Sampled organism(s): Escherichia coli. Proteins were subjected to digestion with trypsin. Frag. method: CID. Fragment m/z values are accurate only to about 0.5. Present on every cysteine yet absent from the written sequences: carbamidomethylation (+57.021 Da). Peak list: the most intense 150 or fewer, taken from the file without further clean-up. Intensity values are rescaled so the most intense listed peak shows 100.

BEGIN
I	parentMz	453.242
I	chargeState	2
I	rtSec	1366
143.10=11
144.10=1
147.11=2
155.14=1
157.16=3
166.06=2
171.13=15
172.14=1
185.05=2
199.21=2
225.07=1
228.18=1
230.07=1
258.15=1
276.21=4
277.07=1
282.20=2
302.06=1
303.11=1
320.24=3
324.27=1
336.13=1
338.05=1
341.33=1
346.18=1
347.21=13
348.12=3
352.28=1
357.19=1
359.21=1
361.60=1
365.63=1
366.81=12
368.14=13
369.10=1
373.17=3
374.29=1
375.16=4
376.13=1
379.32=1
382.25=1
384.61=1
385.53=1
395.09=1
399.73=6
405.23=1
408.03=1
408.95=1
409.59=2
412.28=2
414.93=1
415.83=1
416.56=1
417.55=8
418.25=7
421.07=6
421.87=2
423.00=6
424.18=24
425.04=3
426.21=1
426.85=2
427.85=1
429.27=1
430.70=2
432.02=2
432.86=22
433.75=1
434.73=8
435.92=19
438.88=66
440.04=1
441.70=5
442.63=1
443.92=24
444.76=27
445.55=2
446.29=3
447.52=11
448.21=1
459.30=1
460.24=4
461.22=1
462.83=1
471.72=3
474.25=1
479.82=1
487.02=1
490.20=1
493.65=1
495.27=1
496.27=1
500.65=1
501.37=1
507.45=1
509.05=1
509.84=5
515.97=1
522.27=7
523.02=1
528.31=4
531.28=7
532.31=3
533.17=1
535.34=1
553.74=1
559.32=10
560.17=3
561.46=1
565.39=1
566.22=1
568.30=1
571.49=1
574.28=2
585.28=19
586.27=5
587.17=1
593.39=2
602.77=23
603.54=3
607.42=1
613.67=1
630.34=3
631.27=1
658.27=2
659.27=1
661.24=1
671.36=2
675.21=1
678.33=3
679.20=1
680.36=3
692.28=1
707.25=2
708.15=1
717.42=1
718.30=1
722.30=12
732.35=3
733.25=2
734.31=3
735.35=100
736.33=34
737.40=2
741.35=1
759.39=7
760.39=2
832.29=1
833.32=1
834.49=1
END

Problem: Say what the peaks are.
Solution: 147.11 (y1 +K); 276.21 (y2 +E); 347.21 (y3 +A); 460.24 (y4 +I); 678.33 (y6 +M(ox)A); 735.35 (y7 +G); 368.14 (y7^2); 171.13 (b2 +AV); 375.16 (b4 +GM(ox)); 446.29 (b5 +A); 559.32 (b6 +I); 630.34 (b7 +A); 759.39 (b8 +E); 143.10 (a2); 376.13 (b4 13C); 461.22 (y4 13C); 560.17 (b6 13C); 631.27 (b7 13C); 679.20 (y6 13C); 736.33 (y7 13C); 760.39 (b8 13C)

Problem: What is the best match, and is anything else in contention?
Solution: AVGM(ox)AIAEK
ID confidence: 0.99

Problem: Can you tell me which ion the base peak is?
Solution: The peak at m/z 735.35 is y7: the last 7 residues (GMAIAEK), charge 1+.